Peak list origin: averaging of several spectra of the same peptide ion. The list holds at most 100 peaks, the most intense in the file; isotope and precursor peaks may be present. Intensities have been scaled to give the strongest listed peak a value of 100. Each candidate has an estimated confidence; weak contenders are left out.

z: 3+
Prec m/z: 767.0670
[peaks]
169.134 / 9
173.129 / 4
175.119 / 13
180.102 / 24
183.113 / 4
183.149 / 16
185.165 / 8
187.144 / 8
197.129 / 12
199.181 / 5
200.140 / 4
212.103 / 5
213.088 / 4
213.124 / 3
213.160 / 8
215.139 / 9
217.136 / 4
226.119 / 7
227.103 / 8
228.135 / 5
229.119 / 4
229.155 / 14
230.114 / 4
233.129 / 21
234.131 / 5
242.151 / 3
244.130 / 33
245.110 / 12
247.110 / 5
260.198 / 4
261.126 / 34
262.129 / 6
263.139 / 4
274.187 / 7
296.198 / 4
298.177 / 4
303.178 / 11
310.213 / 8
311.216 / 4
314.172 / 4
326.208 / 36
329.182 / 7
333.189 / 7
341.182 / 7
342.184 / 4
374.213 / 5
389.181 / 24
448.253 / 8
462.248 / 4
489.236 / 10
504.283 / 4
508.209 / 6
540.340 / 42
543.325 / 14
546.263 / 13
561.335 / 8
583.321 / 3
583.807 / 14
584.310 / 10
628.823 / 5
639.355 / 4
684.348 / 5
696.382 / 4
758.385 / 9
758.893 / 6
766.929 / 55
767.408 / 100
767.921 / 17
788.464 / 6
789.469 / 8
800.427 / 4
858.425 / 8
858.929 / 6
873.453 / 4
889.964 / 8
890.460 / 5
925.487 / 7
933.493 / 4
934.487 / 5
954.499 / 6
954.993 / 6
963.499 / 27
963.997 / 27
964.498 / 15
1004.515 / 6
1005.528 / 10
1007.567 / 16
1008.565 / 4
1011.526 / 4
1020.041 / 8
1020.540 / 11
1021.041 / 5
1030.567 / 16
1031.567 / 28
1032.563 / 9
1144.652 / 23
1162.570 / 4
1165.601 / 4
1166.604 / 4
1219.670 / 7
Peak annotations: y1 at 175.12 | y3 at 303.18 | y5 at 489.24 | y6 at 546.26 | y9 at 873.45 | y11^2 at 583.81 | y16^2 at 858.43 | y18^2 at 963.50 | y19^2 at 1020.04 | b2 at 261.13 | b3 at 374.21 | y10-H2O at 1011.53 | y18-H2O^2 at 954.50 | b2-CH4SO at 197.13 | b3-CH4SO at 310.21 | a2 at 233.13 | int. PIS at 298.18 | a2 13C at 234.13 | b2 13C at 262.13 | b3-CH4SO 13C at 311.22 | y11^2 13C at 584.31 | y16^2 13C at 858.93 | y18-H2O^2 13C at 954.99 | y18^2 13C at 964.00 | y18^2 13C2 at 964.50 | y19^2 13C at 1020.54 | y19^2 13C2 at 1021.04
Assignment: LM[Oxidation]LPISLSFDHRVIDGADGAR (0.99)
Molecular formula: C100H163N29O31S
Calculated mass: 2298.1791 Da
Bond coverage: 9 of 20

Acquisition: Organism of origin: Escherichia coli. The method of fragmentation was HCD.